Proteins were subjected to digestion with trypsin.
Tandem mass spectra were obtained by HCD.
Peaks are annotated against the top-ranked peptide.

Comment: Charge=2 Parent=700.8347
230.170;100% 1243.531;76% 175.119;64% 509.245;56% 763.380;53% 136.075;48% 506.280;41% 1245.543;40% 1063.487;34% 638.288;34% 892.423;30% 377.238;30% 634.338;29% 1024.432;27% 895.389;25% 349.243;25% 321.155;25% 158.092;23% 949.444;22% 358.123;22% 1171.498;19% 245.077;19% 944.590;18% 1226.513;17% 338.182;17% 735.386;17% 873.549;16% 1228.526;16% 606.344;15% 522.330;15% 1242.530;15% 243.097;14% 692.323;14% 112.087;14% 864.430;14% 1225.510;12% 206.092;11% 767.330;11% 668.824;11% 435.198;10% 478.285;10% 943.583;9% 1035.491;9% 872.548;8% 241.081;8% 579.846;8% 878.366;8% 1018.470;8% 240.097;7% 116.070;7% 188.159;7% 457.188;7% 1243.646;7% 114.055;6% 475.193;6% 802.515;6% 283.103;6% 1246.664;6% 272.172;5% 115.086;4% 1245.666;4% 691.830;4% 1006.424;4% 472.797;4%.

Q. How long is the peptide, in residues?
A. 9 residues.

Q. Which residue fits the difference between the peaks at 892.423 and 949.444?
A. They sit 57.021 apart, and that matches glycine (G) (residue mass 57.021).

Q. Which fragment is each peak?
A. 175.119 (y1); 338.182 (y2); 509.245 (y4); 638.288 (y5); 767.330 (y6); 895.389 (y7); 1024.432 (y8); 377.238 (b1); 506.280 (b2); 634.338 (b3); 763.380 (b4); 892.423 (b5); 949.444 (b6); 1063.487 (b7); 158.092 (y1-NH3); 321.155 (y2-NH3); 435.198 (y3-NH3); 878.366 (y7-NH3); 1006.424 (y8-H2O); 349.243 (a1); 478.285 (a2); 606.344 (a3); 735.386 (a4); 864.430 (a5); 1035.491 (a7); 691.830 (parent-H2O^2); 692.323 (parent-NH3^2); 112.087 (R-NH3 immonium); 136.075 (Y immonium); 230.170 (tag ion)

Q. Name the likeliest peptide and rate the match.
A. [TMT6plex]-FEQEEGNYR
Confidence: very strong
Could also be: none close

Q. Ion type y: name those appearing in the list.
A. y1, y2, y4, y5, y6, y7 and y8.

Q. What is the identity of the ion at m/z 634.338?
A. The ion at m/z 634.338 is b3, corresponding to the first 3 residues (FEQ), charge 1+.

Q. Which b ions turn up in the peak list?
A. b1, b2, b3, b4, b5, b6 and b7.